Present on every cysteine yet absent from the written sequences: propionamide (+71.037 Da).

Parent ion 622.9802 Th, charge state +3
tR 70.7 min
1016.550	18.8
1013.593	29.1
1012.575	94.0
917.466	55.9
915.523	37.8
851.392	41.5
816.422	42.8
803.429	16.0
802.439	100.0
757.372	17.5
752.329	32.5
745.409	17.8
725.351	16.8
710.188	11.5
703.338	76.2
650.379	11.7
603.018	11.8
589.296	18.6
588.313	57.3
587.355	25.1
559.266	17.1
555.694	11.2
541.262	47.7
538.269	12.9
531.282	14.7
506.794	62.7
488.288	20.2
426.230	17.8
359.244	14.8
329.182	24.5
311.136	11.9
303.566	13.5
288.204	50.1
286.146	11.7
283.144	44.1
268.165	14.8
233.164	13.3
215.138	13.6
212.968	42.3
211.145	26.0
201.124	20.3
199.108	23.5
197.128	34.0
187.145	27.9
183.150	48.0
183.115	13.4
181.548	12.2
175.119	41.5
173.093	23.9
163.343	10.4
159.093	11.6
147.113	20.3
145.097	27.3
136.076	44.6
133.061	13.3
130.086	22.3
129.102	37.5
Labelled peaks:
m/z 175.119: y1
m/z 288.204: y2
m/z 531.282: y4
m/z 588.313: y5
m/z 703.338: y6
m/z 816.422: y7
m/z 917.466: y8
m/z 1016.550: y9
m/z 311.136: b2
m/z 752.329: b7
m/z 851.392: b8
m/z 286.146: y5-NH3^2+
m/z 283.144: a2
m/z 329.182: int TAGV
m/z 136.076: Imm-Y
Sequence: FYDPTAGVVTLDGQDLR 99%
PTMs: none; Calculated mass: 1865.9159 Da; Intensity explained: 34%; Bond coverage: 10 of 16; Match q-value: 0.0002; Taxon: Bos taurus; Stretches of unproven order: F1-Y2, D3-G7, Q14-D15
Likely co-fragmented peptide: TASADLPTVPLGSAVEAIR/3 at m/z 623.34, with b2 173.093, y5 587.355, b8 757.372, y8 802.439, y9 915.523, y10 1012.575

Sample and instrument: Species sampled: Bos taurus. Sample conditions: strain: German Holstein; material: kidney cortex and medulla; medium: total mixed ration, 15% crude protein. Proteins were cut into peptides with trypsin. Recorded on Q Exactive HF.